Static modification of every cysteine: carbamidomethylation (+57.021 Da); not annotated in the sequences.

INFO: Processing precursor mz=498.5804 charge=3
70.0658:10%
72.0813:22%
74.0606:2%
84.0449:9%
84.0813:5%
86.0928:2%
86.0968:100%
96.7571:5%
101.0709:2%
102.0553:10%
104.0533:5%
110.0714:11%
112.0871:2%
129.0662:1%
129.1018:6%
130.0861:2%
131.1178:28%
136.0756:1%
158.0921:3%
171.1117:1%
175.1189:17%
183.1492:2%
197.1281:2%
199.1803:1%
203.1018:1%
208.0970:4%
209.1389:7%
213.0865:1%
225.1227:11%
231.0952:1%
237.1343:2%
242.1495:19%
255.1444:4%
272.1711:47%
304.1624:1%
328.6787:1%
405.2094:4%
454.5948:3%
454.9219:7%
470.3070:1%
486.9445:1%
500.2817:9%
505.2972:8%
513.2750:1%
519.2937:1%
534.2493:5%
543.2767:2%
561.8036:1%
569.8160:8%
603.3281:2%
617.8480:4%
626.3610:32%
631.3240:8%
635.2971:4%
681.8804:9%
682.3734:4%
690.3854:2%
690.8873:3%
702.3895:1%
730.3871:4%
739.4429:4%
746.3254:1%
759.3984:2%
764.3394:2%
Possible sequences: {"IRTEMVETETER": "confident, 99%"}
Modified residues: none
Elemental formula: C60H104N18O24S
Calculated monoisotopic mass: 1492.7192 Da
Precursor mass error: +0.1 ppm
Matched intensity: 43%
Protein match: Calcium-transporting ATPase (TRIADDRAFT_28963, B3S4L8)
Neutral mass: 1492.719 Da
Ion assignments: Imm-V 72.0813, Imm-T 74.0606, Imm-E-H2O 84.0449, Imm-L/I 86.0968, Imm-E 102.0553, Imm-M 104.0533, Imm-R-NH3 112.0871, y_1-NH3 158.0921, y_1 175.1189, y_2 304.1624, y_3 405.2094, b_4 500.2817, y_4 534.2493, a_5 603.3281, b_5 631.3240, y_5 635.2971, b_6 730.3871, y_6-H2O 746.3254, y_6 764.3394

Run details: The sample was obtained from Trichoplax sp. H2. Sample conditions: material: whole animals. Protease used: trypsin. Measured on Q Exactive (HCD).